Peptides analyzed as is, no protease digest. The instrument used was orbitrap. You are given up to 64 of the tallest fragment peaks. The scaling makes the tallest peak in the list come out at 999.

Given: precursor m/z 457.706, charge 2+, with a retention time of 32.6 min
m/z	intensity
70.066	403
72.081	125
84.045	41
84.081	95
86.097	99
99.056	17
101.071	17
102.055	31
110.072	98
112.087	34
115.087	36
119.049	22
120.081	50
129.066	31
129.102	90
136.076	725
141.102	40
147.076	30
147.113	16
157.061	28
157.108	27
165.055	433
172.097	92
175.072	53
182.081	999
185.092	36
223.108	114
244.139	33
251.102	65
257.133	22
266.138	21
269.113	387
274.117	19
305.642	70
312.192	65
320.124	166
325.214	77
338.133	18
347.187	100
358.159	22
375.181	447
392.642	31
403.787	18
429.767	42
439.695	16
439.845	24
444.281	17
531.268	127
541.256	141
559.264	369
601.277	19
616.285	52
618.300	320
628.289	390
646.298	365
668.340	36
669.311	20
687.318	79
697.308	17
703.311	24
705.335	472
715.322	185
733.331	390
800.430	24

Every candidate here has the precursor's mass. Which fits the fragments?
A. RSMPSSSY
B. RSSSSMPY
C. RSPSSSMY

Candidate A.

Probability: 0.98
Matched peaks: 182.08 [y1], 136.08 [immonium Y], 705.34 [a7], 375.18 [b3], 70.07 [immonium P], 733.33 [b7], 628.29 [b6-H2O], 269.11 [y2], 559.26 [b5], 646.30 [b6], 618.30 [a6], 715.32 [b7-H2O], 541.26 [b5-H2O], 531.27 [a5], 347.19 [a3], 251.10 [y2-H2O], 175.07 [internal-SS], 185.09 [internal-PS], 112.09 [immonium R-NH3], 244.14 [b2], 147.08 [internal-SS-CO], 157.06 [internal-SS-H2O], 358.16 [b3-NH3], 338.13 [y3-H2O]